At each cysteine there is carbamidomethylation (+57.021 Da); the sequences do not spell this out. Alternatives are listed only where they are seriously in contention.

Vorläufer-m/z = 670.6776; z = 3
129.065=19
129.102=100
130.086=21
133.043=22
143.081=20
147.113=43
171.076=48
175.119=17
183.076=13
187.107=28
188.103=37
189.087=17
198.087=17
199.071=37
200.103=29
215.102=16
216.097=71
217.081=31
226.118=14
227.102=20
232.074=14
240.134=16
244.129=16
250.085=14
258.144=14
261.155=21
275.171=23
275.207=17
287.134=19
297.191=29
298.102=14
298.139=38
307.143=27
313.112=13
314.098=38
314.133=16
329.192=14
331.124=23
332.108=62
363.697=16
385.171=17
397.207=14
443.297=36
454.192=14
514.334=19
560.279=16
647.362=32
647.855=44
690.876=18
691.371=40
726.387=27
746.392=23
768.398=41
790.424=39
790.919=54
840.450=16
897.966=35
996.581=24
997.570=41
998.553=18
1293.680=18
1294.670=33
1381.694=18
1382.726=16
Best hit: NTDVAQSPEAPKQ[Deamidated]EAPAKK
ID confidence: likely
Close rivals: NTDVAQ[Deamidated]SPEAPKQEAPAKK [unlikely]
Same sequence; the site is what is uncertain.
Organism: Homo sapiens
Neutral mass: 2009.011 Da
Peak identities (first sequence):
129.065=19 [n/a]
129.102=100 [y(1)-H2O]
130.086=21 [y(1)-NH3]
133.043=22 [n/a]
143.081=20 [n/a]
147.113=43 [y(1)]
171.076=48 [n/a]
175.119=17 [n/a]
183.076=13 [n/a]
187.107=28 [n/a]
188.103=37 [a(2)]
189.087=17 [n/a]
198.087=17 [b(2)-H2O]
199.071=37 [b(2)-NH3]
200.103=29 [n/a]
215.102=16 [n/a]
216.097=71 [b(2)]
217.081=31 [n/a]
226.118=14 [n/a]
227.102=20 [n/a]
232.074=14 [n/a]
240.134=16 [int. APA]
244.129=16 [n/a]
250.085=14 [n/a]
258.144=14 [n/a]
261.155=21 [n/a]
275.171=23 [n/a]
275.207=17 [y(2)]
287.134=19 [int. AQS]
297.191=29 [int. APK]
298.102=14 [n/a]
298.139=38 [int. PEA]
307.143=27 [n/a]
313.112=13 [b(3)-H2O]
314.098=38 [b(3)-NH3]
314.133=16 [int. SPE]
329.192=14 [n/a]
331.124=23 [b(3)]
332.108=62 [n/a]
363.697=16 [n/a]
385.171=17 [int. SPEA]
397.207=14 [n/a]
443.297=36 [y(4)]
454.192=14 [n/a]
514.334=19 [y(5)]
560.279=16 [n/a]
647.362=32 [n/a]
647.855=44 [y(12)++]
690.876=18 [n/a]
691.371=40 [y(13)++]
726.387=27 [n/a]
746.392=23 [y(14)-H2O++]
768.398=41 [n/a]
790.424=39 [n/a]
790.919=54 [y(15)++]
840.450=16 [y(16)++]
897.966=35 [y(17)++]
996.581=24 [n/a]
997.570=41 [y(9)]
998.553=18 [n/a]
1293.680=18 [n/a]
1294.670=33 [n/a]
1381.694=18 [n/a]
1382.726=16 [n/a]

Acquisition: Taxonomy: Homo sapiens. Recorded for this sample: clinical group: histologically normal; time: fetal; material: liver; extract: basic reversed-phase peptide fractionation; method: basic reversed-phase fractionation, LTQ Orbitrap Elite; fraction: 18. Cleavage enzyme: trypsin. How were the ions fragmented? By HCD.